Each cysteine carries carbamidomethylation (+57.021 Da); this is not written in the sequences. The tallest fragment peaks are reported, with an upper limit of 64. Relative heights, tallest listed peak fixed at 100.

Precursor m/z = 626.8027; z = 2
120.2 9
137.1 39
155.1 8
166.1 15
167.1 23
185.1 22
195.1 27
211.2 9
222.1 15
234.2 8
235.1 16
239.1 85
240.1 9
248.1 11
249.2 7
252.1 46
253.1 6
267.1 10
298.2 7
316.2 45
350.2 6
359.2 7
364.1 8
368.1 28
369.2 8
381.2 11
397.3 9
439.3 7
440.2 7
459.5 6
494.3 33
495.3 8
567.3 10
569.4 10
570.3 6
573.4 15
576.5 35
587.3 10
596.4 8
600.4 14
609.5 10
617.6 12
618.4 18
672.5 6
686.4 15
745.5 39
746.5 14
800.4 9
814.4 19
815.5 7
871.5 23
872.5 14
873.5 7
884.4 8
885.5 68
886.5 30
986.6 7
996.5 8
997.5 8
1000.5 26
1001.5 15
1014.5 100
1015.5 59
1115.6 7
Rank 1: THEAQIQEMR[Label:13C(6)15N(4)], 0.99
Formula: C44[13C]6H83N13[15N]4O18S | Mass error: +0.2 ppm | Matched intensity: 53% | Source protein: Myosin-9 (MYH9, P35579) | Location: 1182-1191 | Observed mass: 1251.591 Da
Peak annotations:
- 185.1: y1 +R[Label:13C(6)15N(4)]
- 316.2: y2 +M
- 573.4: y4 +QE
- 686.4: y5 +I
- 814.4: y6 +Q
- 885.5: y7 +A
- 1014.5: y8 +E
- 576.5: y9^2 +H
- 239.1: b2 +TH
- 368.1: b3 +E
- 439.3: b4 +A
- 567.3: b5 +Q
- 167.1: y1-H2O
- 298.2: y2-H2O
- 996.5: y8-H2O
- 222.1: b2-NH3
- 350.2: b3-H2O
- 211.2: a2
- 617.6: parent-H2O^2
- 369.2: b3 isotope
- 815.5: y6 isotope
- 886.5: y7 isotope
- 1015.5: y8 isotope

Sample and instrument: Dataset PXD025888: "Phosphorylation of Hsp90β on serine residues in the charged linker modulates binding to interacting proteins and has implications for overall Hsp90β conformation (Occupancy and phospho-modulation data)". Biological source: Homo sapiens. MS instrument: Orbitrap Fusion. Expect fragment mass errors of up to 0.5 m/z.